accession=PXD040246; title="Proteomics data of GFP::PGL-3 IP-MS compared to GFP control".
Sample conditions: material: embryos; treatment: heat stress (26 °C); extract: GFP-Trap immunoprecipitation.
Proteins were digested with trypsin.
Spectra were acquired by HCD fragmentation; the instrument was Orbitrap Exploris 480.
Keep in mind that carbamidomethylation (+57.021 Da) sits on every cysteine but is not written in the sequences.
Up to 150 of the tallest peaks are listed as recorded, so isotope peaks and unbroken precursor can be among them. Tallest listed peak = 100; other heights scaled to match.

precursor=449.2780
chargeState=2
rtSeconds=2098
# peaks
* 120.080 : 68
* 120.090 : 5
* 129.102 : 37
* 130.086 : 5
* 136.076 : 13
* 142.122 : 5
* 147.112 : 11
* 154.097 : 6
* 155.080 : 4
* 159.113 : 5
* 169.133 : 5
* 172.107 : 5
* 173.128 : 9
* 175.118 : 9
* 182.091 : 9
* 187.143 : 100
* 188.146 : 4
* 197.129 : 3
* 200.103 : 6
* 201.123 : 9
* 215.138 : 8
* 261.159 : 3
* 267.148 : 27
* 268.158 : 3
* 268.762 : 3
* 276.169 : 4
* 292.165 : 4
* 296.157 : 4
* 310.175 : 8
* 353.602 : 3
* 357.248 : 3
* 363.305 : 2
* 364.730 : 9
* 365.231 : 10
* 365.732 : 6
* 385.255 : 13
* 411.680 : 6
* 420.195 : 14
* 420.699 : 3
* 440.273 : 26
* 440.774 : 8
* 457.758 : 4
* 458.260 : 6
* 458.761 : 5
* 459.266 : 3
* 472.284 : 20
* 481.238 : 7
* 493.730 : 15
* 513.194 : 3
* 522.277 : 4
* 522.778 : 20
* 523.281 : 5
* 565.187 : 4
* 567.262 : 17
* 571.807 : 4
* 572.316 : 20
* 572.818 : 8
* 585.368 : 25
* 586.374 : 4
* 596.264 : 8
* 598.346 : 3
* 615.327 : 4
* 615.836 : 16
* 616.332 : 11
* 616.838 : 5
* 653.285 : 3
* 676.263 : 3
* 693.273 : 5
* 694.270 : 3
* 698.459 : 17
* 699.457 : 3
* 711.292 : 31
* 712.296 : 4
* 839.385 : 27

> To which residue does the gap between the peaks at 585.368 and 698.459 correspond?
That is a gap of 113.091, so it matches leucine or isoleucine (L/I) (residue mass 113.084).

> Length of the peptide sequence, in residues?
Residues: 8.

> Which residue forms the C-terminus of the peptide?
The residue is arginine (R).

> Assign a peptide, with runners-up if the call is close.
{"QAILSPLR": "98%"}

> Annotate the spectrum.
440.273 -> prec-18^2, 585.368 -> y5, 472.284 -> y4, 698.459 -> y6, 385.255 -> y3, 182.091 -> b2-18, 175.118 -> y1, 440.774 -> prec-18^2 iso1, 200.103 -> b2, 172.107 -> a2, 586.374 -> y5 iso1, 296.157 -> b3-17, 699.457 -> y6 iso1

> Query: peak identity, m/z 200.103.
For m/z 200.103, the assignment is b2: the first 2 residues (QA), charge 1+.

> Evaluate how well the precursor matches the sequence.
The error is -3.2 ppm, given a calculated m/z of 449.2795.

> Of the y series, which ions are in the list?
y1, y3, y4, y5 and y6.